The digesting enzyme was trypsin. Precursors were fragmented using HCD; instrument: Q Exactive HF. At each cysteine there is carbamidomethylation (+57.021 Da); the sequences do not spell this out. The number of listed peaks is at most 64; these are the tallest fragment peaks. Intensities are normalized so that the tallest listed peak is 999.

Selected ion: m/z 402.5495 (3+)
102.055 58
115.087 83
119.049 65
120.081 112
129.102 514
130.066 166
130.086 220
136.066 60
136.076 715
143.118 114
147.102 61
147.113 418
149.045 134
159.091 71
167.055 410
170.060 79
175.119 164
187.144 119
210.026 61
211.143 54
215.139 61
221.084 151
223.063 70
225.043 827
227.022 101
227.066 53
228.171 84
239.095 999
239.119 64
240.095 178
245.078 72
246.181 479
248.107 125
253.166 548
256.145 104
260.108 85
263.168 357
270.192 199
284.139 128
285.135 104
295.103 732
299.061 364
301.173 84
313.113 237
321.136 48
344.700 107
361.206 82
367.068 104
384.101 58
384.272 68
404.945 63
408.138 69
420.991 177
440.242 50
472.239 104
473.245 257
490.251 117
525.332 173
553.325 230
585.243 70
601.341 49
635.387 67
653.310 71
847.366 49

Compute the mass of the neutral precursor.
By the relation M = (m/z − 1.00728) × 3, M is 1204.627 Da.

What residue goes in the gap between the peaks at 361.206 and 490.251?
It works out to 129.045, which fits glutamate (E) (residue mass 129.043).

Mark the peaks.
ion	m/z
Imm-E	102.06
y1-18	129.10
y1-17	130.09
Imm-Y	136.08
y1	147.11
Imm-W	159.09
b3-18^2+	175.12
y2-18	228.17
y2	246.18
b2-17	253.17
b2	270.19
y3	361.21
internal YED	408.14
internal RPW	440.24
y4-18	472.24
y4	490.25
a4	525.33
b4	553.33
y5	653.31

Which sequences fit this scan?
  LRPWYEDVK: confident

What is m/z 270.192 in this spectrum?
For m/z 270.192, the assignment is b2: the first 2 residues (LR), charge 1+.

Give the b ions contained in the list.
b2 and b4.